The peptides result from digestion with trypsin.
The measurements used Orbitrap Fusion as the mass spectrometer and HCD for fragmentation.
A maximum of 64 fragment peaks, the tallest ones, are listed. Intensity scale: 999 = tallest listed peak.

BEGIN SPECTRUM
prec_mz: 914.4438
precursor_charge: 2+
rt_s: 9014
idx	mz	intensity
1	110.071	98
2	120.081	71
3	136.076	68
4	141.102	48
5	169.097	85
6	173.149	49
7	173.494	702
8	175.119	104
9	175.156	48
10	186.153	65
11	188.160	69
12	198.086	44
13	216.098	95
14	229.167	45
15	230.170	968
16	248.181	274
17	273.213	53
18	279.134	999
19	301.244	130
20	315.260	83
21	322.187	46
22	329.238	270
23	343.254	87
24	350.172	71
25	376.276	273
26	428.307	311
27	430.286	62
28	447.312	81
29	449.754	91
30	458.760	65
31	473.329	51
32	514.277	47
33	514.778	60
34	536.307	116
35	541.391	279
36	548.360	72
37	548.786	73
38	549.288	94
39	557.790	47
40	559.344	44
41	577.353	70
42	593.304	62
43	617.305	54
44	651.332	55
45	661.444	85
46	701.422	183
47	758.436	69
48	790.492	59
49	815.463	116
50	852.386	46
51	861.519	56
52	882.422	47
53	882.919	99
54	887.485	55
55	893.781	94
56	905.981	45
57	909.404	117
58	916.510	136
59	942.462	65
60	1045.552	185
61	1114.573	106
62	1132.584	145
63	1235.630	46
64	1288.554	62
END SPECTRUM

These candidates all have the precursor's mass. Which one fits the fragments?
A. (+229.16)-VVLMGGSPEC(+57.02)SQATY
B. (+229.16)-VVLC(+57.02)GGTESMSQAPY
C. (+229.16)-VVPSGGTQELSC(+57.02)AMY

B, that is, (+229.16)-VVLC(+57.02)GGTESMSQAPY. The counts of b and y ions that match are 3 for A, 11 for B and 2 for C.

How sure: almost certain, 99%
Peak labels: 136.076 (immonium Y) | 198.086 (internal-GGT-H2O) | 216.098 (internal-GGT) | 230.170 (intact tag) | 279.134 (y2) | 301.244 (a1) | 329.238 (b1) | 350.172 (y3) | 428.307 (b2) | 541.391 (b3) | 701.422 (b4) | 758.436 (b5) | 815.463 (b6) | 916.510 (b7) | 1045.552 (b8) | 1114.573 (b9-H2O) | 1132.584 (b9)